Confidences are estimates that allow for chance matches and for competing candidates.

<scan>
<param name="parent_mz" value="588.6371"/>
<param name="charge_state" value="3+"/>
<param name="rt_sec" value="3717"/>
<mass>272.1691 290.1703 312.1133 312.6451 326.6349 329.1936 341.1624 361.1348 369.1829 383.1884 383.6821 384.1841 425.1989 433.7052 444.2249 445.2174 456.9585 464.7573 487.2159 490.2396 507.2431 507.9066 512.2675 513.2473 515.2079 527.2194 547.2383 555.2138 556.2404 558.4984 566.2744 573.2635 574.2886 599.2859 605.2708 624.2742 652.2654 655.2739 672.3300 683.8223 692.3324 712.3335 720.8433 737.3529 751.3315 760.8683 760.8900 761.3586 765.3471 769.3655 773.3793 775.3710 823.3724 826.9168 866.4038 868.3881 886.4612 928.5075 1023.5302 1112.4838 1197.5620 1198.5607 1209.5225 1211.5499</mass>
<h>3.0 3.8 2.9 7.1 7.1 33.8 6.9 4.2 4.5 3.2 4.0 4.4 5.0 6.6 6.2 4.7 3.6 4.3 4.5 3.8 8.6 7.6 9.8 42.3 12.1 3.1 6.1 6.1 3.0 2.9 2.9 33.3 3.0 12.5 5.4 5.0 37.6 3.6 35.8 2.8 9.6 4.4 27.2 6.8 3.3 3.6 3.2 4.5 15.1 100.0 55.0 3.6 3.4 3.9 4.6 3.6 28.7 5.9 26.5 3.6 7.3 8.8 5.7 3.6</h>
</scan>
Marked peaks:
* 272.17 = y2
* 312.11 = int(C[Propionamide]H)
* 329.19 = y3
* 341.16 = int(PGW)
* 361.13 = int(WC[Propionamide])
* 425.20 = int(C[Propionamide]HL)
* 444.22 = y4
* 512.27 = y9 2+
* 513.25 = y13 3+
* 515.21 = int(PGWC[Propionamide])
* 555.21 = int(GWC[Propionamide]H)
* 556.24 = y5-NH3
* 573.26 = y5
* 599.29 = y10 2+
* 652.27 = int(PGWC[Propionamide]H)
* 672.33 = y6
* 683.82 = y11-NH3 2+
* 692.33 = y11 2+
* 712.33 = y12-NH3 2+
* 720.84 = y12 2+
* 765.35 = int(PGWC[Propionamide]HL)
* 769.37 = y13 2+
* 773.38 = y7
* 886.46 = y8
* 1023.53 = y9
* 1197.56 = y10
* 1198.56 = y10 isotope
Likeliest peptide: LLPGWC[Propionamide]HLTVEDGPR
Conf.: confident
Mods: propionamide on C6
Formula: C79H122N22O22S
Precursor error: +4.0 ppm
Cleavages seen: 12 of 14
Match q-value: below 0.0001
Protein: Neurochondrin (NCDN, Q9UBB6)
Position in protein: 464-478
Measured neutral mass: 1762.889 Da

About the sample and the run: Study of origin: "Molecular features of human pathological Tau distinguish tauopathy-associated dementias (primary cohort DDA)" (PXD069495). The sample analysed here came from Homo sapiens. Sample details: material: cerebral cortex; clinical group: Alzheimer disease; extract: sarkosyl-insoluble fraction. The sample was digested using trypsin. The experiment used timsTOF Pro as its mass spectrometer.